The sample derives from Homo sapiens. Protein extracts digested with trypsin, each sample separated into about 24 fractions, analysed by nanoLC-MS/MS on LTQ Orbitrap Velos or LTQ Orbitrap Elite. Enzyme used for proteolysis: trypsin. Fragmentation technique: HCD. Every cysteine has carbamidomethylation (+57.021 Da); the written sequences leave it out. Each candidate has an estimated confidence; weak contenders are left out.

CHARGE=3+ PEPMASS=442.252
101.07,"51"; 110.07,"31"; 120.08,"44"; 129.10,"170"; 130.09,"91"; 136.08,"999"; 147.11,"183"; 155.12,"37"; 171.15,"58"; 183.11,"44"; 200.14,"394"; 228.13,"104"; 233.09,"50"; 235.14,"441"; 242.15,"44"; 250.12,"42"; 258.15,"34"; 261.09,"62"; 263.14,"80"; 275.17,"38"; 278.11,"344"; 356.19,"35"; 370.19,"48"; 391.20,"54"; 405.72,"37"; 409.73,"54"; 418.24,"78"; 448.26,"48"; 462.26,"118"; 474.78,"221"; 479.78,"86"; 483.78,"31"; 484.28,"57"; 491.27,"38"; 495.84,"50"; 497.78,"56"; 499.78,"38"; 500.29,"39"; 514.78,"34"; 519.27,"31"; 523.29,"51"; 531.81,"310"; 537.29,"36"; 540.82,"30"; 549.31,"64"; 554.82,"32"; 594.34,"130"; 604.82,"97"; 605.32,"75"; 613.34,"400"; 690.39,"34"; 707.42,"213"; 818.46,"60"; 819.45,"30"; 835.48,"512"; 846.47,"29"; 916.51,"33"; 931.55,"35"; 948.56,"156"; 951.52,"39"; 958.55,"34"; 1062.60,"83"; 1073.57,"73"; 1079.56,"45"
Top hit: VYNIQIRYQK, probability 99%
Formula: C61H97N17O16
Calculated monoisotopic mass: 1323.7299 Da
Share of listed intensity explained: 77%
Source protein: Lymphocyte cytosolic protein 2 (LCP2, Q13094)
Protein's organism: Homo sapiens
Fragment annotation:
101.07,"51" [Q immonium]; 110.07,"31" [none]; 120.08,"44" [none]; 129.10,"170" [y1-H2O]; 130.09,"91" [y1-NH3]; 136.08,"999" [Y immonium]; 147.11,"183" [y1]; 155.12,"37" [none]; 171.15,"58" [none]; 183.11,"44" [none]; 200.14,"394" [NI-CO internal]; 228.13,"104" [NI internal]; 233.09,"50" [none]; 235.14,"441" [a2]; 242.15,"44" [IQ internal]; 250.12,"42" [YN-CO internal]; 258.15,"34" [y2-NH3]; 261.09,"62" [none]; 263.14,"80" [b2]; 275.17,"38" [y2]; 278.11,"344" [YN internal]; 356.19,"35" [NIQ internal]; 370.19,"48" [none]; 391.20,"54" [YNI internal]; 405.72,"37" [none]; 409.73,"54" [y6-NH3++]; 418.24,"78" [y6++]; 448.26,"48" [none]; 462.26,"118" [none]; 474.78,"221" [y7++]; 479.78,"86" [none]; 483.78,"31" [none]; 484.28,"57" [none]; 491.27,"38" [none]; 495.84,"50" [none]; 497.78,"56" [none]; 499.78,"38" [none]; 500.29,"39" [none]; 514.78,"34" [none]; 519.27,"31" [none]; 523.29,"51" [y8-NH3++]; 531.81,"310" [y8++]; 537.29,"36" [none]; 540.82,"30" [none]; 549.31,"64" [none]; 554.82,"32" [none]; 594.34,"130" [y4]; 604.82,"97" [y9-NH3++]; 605.32,"75" [none]; 613.34,"400" [y9++]; 690.39,"34" [y5-NH3]; 707.42,"213" [y5]; 818.46,"60" [none]; 819.45,"30" [none]; 835.48,"512" [y6]; 846.47,"29" [none]; 916.51,"33" [none]; 931.55,"35" [none]; 948.56,"156" [y7]; 951.52,"39" [none]; 958.55,"34" [none]; 1062.60,"83" [y8]; 1073.57,"73" [none]; 1079.56,"45" [none]